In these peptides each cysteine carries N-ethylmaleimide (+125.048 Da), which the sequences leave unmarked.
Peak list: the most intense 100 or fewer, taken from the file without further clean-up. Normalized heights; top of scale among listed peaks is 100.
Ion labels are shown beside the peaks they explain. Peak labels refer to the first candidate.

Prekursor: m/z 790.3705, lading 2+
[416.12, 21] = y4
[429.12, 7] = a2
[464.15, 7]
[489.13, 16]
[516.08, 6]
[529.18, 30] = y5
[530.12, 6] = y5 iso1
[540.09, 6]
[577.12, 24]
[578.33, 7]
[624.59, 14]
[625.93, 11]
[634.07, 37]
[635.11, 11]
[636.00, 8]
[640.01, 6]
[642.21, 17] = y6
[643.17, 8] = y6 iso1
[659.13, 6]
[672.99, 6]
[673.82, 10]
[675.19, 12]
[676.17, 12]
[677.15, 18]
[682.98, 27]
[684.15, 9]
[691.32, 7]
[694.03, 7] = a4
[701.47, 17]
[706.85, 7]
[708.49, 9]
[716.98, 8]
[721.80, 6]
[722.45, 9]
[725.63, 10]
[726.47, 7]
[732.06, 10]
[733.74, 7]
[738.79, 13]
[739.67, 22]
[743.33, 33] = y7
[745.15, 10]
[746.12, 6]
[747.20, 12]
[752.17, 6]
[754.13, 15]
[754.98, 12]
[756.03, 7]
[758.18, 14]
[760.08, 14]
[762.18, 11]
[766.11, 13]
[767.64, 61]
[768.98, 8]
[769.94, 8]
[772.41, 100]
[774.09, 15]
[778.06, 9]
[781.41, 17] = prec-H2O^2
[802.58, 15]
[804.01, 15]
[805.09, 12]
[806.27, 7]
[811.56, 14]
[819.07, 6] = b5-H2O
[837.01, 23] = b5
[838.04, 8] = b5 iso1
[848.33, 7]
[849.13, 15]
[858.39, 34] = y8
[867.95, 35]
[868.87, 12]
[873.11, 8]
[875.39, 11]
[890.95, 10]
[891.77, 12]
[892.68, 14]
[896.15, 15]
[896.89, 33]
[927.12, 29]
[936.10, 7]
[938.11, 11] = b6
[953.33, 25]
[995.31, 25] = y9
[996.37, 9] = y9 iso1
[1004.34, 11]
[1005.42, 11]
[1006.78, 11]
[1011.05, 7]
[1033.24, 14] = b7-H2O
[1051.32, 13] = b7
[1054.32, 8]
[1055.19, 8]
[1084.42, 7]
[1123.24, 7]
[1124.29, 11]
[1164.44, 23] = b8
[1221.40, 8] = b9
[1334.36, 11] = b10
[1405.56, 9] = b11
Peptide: CCQHDTILGIAR
Probability: 0.99
Molecular formula: C66H106N20O21S2 | Error: -1.2 ppm | Source protein: Colipase (Clps, Q9CQC2) | Position in protein: 45-56 | Precursor neutral mass: 1578.726 Da

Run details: The sample was digested using trypsin. Instrument: Orbitrap Fusion Lumos, CID. Low-resolution MS/MS; allow 0.5 m/z on fragment masses.